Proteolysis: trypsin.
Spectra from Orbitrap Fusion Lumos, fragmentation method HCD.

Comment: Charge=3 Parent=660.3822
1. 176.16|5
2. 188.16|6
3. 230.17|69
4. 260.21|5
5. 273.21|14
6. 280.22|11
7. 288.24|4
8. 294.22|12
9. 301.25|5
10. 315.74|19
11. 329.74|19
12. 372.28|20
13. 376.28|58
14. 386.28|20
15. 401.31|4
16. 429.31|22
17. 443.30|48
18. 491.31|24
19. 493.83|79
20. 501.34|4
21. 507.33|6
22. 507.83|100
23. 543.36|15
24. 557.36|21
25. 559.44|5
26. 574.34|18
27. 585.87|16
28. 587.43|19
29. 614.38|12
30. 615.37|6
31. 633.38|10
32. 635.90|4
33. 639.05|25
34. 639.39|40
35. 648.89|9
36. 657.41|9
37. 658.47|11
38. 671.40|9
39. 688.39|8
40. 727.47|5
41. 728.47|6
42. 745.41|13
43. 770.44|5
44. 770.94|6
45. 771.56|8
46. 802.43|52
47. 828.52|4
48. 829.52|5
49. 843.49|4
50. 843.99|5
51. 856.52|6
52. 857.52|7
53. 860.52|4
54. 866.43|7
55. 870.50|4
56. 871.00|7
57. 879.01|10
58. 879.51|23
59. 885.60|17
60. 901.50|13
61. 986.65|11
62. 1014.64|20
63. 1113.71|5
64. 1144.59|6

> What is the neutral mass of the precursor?
The calculation (m/z − 1.00728) × 3 returns 1978.125 Da.

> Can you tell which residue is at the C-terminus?
K, lysine.

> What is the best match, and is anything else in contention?
- [TMT6plex]-K[TMT6plex]ALNEVGGNM[Oxidation]DK[TMT6plex], confident

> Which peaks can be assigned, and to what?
{"507.83": "b5++", "230.17": "whole tag", "376.28": "y1+", "802.43": "b11++", "443.30": "b4++", "639.39": "precursor-CH4SO+++ isotope", "639.05": "precursor-CH4SO+++", "491.31": "y2+", "557.36": "b6++", "1014.64": "b5+", "386.28": "b3++", "329.74": "b2++", "587.43": "b1+", "574.34": "y3-CH4SO+", "885.60": "b4+", "585.87": "b7++", "901.50": "y7-CH4SO+", "745.41": "y5-CH4SO+", "614.38": "b8++", "294.22": "b1++", "658.47": "b2+", "986.65": "a5+", "671.40": "b9++", "771.56": "b3+", "688.39": "y4-CH4SO+", "866.43": "y6+", "1144.59": "y9-CH4SO+", "1113.71": "b6+", "559.44": "a1+"}

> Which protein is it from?
Elongation factor Ts (tsf, B8FRG4), residues 25 to 36.

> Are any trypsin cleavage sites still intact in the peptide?
Total missed: 1 (after K1).

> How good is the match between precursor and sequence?
The theoretical value, m/z 660.3781, yields a relative error of +6.1 ppm.